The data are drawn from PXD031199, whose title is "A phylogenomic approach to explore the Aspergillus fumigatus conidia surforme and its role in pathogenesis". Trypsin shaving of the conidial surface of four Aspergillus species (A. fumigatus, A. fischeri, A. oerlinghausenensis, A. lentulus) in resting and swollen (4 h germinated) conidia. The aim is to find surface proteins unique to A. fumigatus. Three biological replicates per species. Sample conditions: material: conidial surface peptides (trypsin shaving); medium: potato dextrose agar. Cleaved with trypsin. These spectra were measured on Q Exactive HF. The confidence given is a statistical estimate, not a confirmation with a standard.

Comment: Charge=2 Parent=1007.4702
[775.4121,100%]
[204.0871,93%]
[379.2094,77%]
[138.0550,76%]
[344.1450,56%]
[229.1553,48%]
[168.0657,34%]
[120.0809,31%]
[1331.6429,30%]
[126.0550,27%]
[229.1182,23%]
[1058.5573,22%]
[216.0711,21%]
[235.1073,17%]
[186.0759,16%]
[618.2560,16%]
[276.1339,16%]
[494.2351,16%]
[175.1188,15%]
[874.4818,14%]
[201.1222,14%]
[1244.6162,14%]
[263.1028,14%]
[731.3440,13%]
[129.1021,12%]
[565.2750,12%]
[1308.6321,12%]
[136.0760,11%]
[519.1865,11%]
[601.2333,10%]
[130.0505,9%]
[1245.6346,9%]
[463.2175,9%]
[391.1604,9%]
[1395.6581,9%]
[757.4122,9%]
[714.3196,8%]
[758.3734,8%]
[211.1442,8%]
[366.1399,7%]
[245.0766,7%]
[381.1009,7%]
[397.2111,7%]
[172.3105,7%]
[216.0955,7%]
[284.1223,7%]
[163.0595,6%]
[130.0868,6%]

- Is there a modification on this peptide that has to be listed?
  Yes, as follows: oxidation on M10.

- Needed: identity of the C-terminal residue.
  R = arginine.

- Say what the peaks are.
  [(175.1188, "y1 +R"), (379.2094, "y3 +FG"), (494.2351, "y4 +D"), (565.2750, "y5 +A"), (775.4121, "y7 +PL"), (874.4818, "y8 +V"), (1308.6321, "y12"), (1395.6581, "y13 +S"), (229.1182, "b2 +VE"), (344.1450, "b3 +D"), (758.3734, "y7-NH3"), (1058.5573, "y10-CH4SO"), (201.1222, "a2"), (391.1604, "int(DFQ)"), (397.2111, "int(PLAD)"), (120.0809, "immonium F")]

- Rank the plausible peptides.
  VEDFQSGETM[Oxidation]VPLADFGR (0.90)